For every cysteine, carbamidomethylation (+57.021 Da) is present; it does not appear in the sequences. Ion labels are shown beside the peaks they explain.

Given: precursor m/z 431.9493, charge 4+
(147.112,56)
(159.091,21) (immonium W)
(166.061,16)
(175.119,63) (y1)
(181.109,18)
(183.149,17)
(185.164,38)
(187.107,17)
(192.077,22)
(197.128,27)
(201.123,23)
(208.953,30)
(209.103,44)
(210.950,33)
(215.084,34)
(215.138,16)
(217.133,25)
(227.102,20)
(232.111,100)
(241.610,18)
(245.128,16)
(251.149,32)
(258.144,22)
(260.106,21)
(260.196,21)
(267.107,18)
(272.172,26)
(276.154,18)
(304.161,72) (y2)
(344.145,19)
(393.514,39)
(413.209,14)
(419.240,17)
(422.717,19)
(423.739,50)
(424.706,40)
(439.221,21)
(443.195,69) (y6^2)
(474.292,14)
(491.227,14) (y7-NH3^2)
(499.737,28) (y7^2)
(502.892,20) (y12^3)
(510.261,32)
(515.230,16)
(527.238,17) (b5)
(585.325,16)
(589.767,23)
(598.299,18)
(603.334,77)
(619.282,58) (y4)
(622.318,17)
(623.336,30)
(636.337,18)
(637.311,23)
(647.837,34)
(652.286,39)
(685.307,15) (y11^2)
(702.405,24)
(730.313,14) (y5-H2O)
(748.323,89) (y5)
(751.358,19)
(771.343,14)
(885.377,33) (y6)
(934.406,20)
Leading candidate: FAHGNAELHEWEER
Conf.: confident
Modified residues: none; Elemental formula: C76H105N23O24; Calculated monoisotopic mass: 1723.7703 Da; Precursor mass error: -1.3 ppm; Intensity explained: 27%; Cleavages seen: 9 of 13; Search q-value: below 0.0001; Source protein: Zinc finger CCCH domain-containing protein 7A (ZC3H7A, Q8IWR0); Protein positions: 923-936; Protein's organism: Homo sapiens

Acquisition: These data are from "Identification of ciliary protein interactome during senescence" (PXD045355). The sample analysed here came from Homo sapiens. Recorded for this sample: strain: RPTEC/TERT1; material: renal proximal tubular epithelial cells; genotype: APEX2 only; extract: streptavidin enrichment of biotinylated proteins. Proteins were digested with trypsin. Run on Q Exactive.